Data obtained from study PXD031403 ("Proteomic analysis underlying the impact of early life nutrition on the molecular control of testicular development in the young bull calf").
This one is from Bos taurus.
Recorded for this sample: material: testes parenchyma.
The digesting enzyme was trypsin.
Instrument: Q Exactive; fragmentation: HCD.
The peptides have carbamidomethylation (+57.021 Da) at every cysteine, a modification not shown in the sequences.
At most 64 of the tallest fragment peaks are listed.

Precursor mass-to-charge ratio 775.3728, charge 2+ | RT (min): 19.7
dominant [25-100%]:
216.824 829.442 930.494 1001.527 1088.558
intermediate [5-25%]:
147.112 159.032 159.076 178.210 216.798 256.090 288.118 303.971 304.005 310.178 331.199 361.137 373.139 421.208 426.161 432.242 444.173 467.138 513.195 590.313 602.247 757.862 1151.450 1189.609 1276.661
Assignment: ASDSTSATPAAASTPSK
Est. probability: 0.99
Not ruled out: nothing close
Mods: none | Monoisotopic mass: 1548.7267 Da | Share of listed intensity explained: 63% | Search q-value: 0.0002 | Residues whose order the peaks leave open: A1-S2, P9-A11, A12-S13, P15-S16
Peak annotations:
829.442 y9
930.494 y10
1088.558 y12
1001.527 y11
331.199 y3
1189.609 y13
602.247 b7-H2O
590.313 y6
444.173 b5-H2O
159.076 b2
432.242 y4
361.137 b4
1276.661 y14
256.090 b3-H2O
147.112 y1